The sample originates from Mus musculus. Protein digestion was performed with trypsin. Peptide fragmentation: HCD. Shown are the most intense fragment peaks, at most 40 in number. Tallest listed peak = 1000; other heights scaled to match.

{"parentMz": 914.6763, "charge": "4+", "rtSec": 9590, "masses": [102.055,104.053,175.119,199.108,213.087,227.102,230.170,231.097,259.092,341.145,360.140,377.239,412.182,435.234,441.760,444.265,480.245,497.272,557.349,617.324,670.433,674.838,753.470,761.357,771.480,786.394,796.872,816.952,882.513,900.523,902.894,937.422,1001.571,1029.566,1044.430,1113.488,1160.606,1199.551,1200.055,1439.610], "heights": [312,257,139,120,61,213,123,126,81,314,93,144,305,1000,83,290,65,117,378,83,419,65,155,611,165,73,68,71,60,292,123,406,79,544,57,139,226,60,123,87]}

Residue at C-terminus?
That is arginine (R).

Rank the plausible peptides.
[TMT6plex]-VDIITEEMPENALPS[Phospho]DEDDK[TMT6plex]DPNDPYR
Assignment confidence: almost certain
Alternative assignments: none

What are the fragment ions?
imm(E): 102.055
imm(M): 104.053
y1: 175.119
int. PE-CO: 199.108
int. DP: 213.087
int. PE: 227.102
whole tag: 230.170
int. TE: 231.097
int. EE: 259.092
int. PEN: 341.145
int. TEE: 360.140
int. PENA: 412.182
y3: 435.234
b2: 444.265
b3: 557.349
y8^2: 617.324
b4: 670.433
y9^2: 674.838
b5-H2O: 753.470
y6: 761.357
b5: 771.480
y11^2: 796.872
b6-H2O: 882.513
b6: 900.523
y14-H3PO4^2: 937.422
a7: 1001.571
b7: 1029.566
b8: 1160.606
y19-H3PO4^2: 1199.551
y19-H3PO4^2 iso1: 1200.055

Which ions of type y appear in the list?
y1, y3, y6, y8, y9 and y11.